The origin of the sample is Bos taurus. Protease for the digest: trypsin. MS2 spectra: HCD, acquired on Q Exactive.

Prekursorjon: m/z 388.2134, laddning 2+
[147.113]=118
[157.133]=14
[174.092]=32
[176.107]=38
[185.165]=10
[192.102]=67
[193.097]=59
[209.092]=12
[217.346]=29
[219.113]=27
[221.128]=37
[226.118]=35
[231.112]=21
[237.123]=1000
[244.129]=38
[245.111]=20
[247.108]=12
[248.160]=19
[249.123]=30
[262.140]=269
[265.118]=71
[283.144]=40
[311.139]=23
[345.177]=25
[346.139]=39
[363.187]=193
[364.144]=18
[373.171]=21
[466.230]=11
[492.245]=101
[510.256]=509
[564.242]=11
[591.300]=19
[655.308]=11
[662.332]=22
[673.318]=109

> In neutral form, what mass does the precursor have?
Using (m/z − 1.00728) × 2, the mass is 774.412 Da.

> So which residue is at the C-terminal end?
K, lysine.

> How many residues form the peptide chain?
7 residues long.

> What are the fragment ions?
147.113 y1; 157.133 a2; 248.160 y2; 345.177 y3-H2O; 363.187 y3; 510.256 b5-H2O; 591.300 y5; 662.332 y6

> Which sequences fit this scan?
  LADLDTK (0.85)
  LDLADTK (0.05)